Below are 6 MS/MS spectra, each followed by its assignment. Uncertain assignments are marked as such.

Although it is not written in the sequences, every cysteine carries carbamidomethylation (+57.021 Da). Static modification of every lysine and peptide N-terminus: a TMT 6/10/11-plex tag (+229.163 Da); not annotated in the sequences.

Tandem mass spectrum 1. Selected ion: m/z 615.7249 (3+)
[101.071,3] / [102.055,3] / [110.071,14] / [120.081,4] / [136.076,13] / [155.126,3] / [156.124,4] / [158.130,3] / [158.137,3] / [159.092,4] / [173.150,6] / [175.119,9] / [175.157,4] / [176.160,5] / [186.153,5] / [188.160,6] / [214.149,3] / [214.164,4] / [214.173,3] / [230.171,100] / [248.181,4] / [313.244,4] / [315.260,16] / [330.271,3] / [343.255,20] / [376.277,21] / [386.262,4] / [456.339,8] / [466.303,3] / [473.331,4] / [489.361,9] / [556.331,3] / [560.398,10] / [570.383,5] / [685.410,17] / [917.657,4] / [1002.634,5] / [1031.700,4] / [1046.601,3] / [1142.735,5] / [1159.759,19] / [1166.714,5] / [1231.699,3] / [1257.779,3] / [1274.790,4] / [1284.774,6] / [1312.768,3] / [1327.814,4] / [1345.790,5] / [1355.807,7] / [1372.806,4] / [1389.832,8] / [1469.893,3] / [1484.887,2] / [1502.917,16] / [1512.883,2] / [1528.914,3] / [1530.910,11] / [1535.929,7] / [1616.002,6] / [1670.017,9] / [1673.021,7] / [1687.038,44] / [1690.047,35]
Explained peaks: y(1) +K = 376.28 | y(2) +L = 489.36 | y(3) +A = 560.40 | y(4) +K = 917.66 | y(5) +N = 1031.70 | y(6) +Q = 1159.76 | y(7) +D = 1274.79 | b(1) +I = 343.26 | b(2) +L = 456.34 | b(3) +N = 570.38 | b(4) +D = 685.41 | b(7) +QNK = 1284.77 | b(8) +A = 1355.81 | y(6)-NH3 = 1142.74 | y(9)-NH3 = 1484.89 | a(1) = 315.26 | a(8) = 1327.81 | Imm-Q = 101.07 | intact tag = 230.17
Sequences that fit: {"ILNDQNKALK picked at isotope +1": "very high, 99%"}
Cleavages seen: 9 of 9
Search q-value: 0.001
Taxon: Homo sapiens

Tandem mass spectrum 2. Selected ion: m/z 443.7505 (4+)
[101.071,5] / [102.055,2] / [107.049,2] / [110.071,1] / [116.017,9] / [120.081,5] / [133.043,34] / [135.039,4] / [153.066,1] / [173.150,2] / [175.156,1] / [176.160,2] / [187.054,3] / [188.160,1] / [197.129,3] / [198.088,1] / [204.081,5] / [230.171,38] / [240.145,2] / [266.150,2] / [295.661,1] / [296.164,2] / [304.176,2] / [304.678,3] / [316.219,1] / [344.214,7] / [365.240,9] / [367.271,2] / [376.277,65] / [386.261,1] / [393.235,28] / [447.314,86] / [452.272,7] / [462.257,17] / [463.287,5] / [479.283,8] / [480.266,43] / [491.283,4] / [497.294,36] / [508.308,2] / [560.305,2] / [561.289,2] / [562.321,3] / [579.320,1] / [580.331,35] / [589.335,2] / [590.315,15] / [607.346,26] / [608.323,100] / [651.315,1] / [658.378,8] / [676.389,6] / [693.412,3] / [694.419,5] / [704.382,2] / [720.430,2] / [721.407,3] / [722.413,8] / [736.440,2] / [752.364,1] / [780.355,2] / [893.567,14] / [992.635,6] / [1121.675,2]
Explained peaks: y(1) +K = 376.28 | y(2)²⁺ +K = 367.27 | y(3) +C = 893.57 | y(4) +V = 992.64 | y(5) +E = 1121.68 | b(2) +GG = 344.21 | b(3) +F = 491.28 | b(4) +C = 651.32 | b(5) +E = 780.36 | a(2) = 316.22 | a(3) = 463.29 | a(5) = 752.36 | Imm-E = 102.06 | Imm-F = 120.08 | Imm-C(cam) = 133.04 | intact tag = 230.17
Sequences that fit: {"GGFCEVCKK": "very high, 99%"}
Precursor error: -0.0 ppm
Cleavages seen: 7 of 8
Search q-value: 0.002
Taxon: Homo sapiens

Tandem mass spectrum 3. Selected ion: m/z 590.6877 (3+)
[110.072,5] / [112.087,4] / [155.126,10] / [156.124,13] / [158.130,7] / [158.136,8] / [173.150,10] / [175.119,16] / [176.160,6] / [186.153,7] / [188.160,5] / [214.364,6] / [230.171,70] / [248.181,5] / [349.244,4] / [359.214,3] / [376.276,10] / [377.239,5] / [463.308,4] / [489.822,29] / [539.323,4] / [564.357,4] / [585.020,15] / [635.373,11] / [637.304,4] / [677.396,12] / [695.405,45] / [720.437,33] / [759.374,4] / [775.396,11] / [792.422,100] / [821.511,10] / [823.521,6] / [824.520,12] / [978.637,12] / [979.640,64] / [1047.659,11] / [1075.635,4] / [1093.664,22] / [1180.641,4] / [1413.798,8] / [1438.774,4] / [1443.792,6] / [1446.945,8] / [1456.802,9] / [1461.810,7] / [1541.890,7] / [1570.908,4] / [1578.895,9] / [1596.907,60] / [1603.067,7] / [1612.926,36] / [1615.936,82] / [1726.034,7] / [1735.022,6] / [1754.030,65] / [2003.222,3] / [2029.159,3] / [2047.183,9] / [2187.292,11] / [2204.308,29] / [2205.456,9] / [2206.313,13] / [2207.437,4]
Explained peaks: y(1) +K = 376.28 | y(2) +S = 463.31 | y(3) +T = 564.36 | y(5) +GK = 978.64 | y(5)²⁺ = 489.82 | y(6) +N[+0.9840] = 1093.66 | b(1) +F = 377.24 | b(4) +GSR = 677.40 | b(5) +N[+0.9840] = 792.42 | b(5)-NH3 = 775.40 | a(1) = 349.24 | Imm-R-NH3 = 112.09 | intact tag = 230.17
Sequences that fit: {"FGSRN[+0.9840]GKTSK": "moderate, 70%"}

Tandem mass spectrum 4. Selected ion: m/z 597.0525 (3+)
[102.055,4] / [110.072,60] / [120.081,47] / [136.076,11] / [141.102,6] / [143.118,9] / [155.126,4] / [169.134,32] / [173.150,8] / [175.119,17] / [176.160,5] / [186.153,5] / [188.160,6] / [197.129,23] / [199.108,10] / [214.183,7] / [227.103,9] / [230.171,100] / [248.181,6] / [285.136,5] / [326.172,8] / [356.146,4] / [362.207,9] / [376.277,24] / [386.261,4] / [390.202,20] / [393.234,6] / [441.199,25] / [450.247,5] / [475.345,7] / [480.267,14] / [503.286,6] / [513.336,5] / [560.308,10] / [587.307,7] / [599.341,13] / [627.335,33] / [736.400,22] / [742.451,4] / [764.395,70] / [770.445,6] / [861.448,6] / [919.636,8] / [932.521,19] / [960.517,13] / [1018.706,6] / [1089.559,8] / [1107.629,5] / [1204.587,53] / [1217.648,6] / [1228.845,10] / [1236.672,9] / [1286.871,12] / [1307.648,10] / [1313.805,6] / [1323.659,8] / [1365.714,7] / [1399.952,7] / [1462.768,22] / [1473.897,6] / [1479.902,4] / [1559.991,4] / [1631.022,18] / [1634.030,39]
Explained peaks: y(1) +K = 376.28 | y(2) +V = 475.35 | y(4) +SK = 919.64 | y(5) +V = 1018.71 | y(7) +PL = 1228.85 | b(1) +C = 390.20 | b(2) +L = 503.29 | b(3) +G = 560.31 | b(5) +PL = 770.45 | b(8) +VSK = 1313.81 | a(1) = 362.21 | a(5) = 742.45 | intact tag = 230.17
Sequences that fit: {"CLGPLVSKVK picked at isotope +1": "high, 90%"}
Cleavages seen: 7 of 9
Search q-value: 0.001
Taxon: Homo sapiens

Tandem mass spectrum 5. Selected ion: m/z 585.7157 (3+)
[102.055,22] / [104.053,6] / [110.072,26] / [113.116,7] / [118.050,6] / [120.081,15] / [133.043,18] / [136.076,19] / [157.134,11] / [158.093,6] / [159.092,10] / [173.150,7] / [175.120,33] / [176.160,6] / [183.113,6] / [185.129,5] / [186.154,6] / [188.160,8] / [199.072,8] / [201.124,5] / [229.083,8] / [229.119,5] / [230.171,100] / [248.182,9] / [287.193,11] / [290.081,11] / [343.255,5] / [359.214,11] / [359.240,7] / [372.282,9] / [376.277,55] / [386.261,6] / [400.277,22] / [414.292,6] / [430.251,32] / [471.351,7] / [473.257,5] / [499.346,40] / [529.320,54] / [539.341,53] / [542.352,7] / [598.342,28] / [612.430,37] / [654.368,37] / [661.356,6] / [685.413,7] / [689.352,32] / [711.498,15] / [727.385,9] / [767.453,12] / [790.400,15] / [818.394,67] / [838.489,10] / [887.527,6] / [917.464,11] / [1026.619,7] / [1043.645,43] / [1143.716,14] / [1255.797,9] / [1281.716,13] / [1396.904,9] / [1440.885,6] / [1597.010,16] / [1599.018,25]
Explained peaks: y(1) +R = 175.12 | y(3) +LA = 359.24 | y(7) = 1043.65 | y(9) +LV = 1255.80 | b(1) +G = 287.19 | b(2) +L = 400.28 | b(3) +V = 499.35 | b(4) +L = 612.43 | b(5) +V = 711.50 | y(1)-NH3 = 158.09 | y(7)-NH3 = 1026.62 | a(2) = 372.28 | a(3) = 471.35 | internal PTKE = 685.41 | Imm-E = 102.06 | intact tag = 230.17
Sequences that fit: {"GLVLVPTKELAR picked at isotope +1": "very high, 99%"}
Cleavages seen: 7 of 11
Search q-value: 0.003
Taxon: Homo sapiens

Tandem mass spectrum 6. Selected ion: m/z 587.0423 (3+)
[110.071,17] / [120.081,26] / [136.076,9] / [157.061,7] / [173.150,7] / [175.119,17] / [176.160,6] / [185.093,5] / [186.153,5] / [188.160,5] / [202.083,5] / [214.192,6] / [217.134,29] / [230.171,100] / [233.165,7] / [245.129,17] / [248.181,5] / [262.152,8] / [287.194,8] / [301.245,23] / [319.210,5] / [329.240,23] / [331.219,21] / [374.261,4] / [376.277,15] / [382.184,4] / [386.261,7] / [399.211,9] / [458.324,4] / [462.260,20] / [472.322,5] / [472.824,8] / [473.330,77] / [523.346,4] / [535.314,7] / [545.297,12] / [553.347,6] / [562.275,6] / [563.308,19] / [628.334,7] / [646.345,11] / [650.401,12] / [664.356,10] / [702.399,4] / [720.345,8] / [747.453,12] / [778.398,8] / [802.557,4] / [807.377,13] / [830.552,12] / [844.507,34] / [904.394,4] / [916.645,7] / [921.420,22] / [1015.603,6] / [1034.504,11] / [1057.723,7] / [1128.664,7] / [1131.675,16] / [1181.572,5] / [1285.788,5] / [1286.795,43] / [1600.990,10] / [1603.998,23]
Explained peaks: y(1) +K = 376.28 | y(2) +P = 473.33 | y(5) +GGD = 702.40 | b(1) +G = 287.19 | b(2) +V = 386.26 | b(4) +SK = 830.55 | b(5)²⁺ +I = 472.32 | b(9) = 1285.79 | a(4) = 802.56 | intact tag = 230.17 | b(5)²⁺ M+1 = 472.82 | b(9) M+1 = 1286.80
Sequences that fit: {"GVSKIIGGDPK picked at isotope +1": "very high, 99%"}
Cleavages seen: 7 of 10
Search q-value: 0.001
Taxon: Homo sapiens

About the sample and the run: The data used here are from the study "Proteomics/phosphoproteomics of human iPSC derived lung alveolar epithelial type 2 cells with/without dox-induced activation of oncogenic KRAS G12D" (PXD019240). Organism(s): Homo sapiens. Tryptic digestion, TMT 10-plex labelling of eight samples, pooling, basic reversed-phase HPLC into 12 fractions; each fraction analysed directly for proteome and after phosphopeptide enrichment; HCD on Q Exactive HF-X; MaxQuant/Andromeda peak lists. The sample was digested using trypsin. Tandem mass spectra were obtained on Q Exactive HF-X. Peaks come from MaxQuant's processed lists, in which most multiply charged fragments are given as 1+.